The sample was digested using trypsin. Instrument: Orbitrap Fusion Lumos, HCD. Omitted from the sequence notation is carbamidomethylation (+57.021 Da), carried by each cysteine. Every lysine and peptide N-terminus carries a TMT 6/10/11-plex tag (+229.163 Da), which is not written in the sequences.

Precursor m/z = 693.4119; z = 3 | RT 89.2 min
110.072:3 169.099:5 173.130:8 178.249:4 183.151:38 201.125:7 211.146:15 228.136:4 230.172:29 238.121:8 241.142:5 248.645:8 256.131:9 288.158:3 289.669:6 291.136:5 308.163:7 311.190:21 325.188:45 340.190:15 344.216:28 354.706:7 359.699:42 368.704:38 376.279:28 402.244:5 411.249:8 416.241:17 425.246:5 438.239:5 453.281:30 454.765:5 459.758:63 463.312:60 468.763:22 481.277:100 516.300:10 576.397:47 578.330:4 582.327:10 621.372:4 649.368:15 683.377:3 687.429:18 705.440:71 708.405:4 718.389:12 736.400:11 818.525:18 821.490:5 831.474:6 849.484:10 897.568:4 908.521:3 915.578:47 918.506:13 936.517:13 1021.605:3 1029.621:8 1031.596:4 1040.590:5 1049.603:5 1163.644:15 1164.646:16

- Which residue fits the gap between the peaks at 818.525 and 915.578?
  The gap equals 97.053 and corresponds to proline (P), which has a residue mass of 97.053.

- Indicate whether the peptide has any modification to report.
  No.

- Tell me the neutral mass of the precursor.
  Subtract 1.00728 from the m/z and multiply the result by 3: 2077.214 Da.

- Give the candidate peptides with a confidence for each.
  #1 NHPASLSLNPIELSK 0.99

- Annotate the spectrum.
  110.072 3 imm. H
169.099 5 internal PA
173.130 8 internal SL-CO
178.249 4 ?
183.151 38 internal PI-CO
201.125 7 internal SL
211.146 15 internal PI
228.136 4 internal LN
230.172 29 cleaved tag
238.121 8 internal PAS-H2O
241.142 5 b2++
248.645 8 ?
256.131 9 internal PAS
288.158 3 internal SLS
289.669 6 b3++
291.136 5 ?
308.163 7 ?
311.190 21 ?
325.188 45 b4++
340.190 15 internal PIE
344.216 28 b1
354.706 7 ?
359.699 42 b5-H2O++
368.704 38 b5++
376.279 28 y1
402.244 5 ?
411.249 8 ?
416.241 17 b6-H2O++
425.246 5 b6++
438.239 5 ?
453.281 30 a2
454.765 5 ?
459.758 63 b7-H2O++
463.312 60 y2
468.763 22 b7++
481.277 100 b2
516.300 10 b8-H2O++
576.397 47 y3
578.330 4 b3
582.327 10 b9++
621.372 4 a4
649.368 15 b4
683.377 3 ?
687.429 18 y4-H2O
705.440 71 y4
708.405 4 a5
718.389 12 b5-H2O
736.400 11 b5
818.525 18 y5
821.490 5 a6
831.474 6 b6-H2O
849.484 10 b6
897.568 4 y6-H2O
908.521 3 a7
915.578 47 y6
918.506 13 b7-H2O
936.517 13 b7
1021.605 3 a8
1029.621 8 y7
1031.596 4 b8-H2O
1040.590 5 ?
1049.603 5 b8
1163.644 15 b9
1164.646 16 b9 M+1

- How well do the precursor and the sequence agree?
  Using the theoretical m/z of 693.4052, one obtains an error of +9.7 ppm.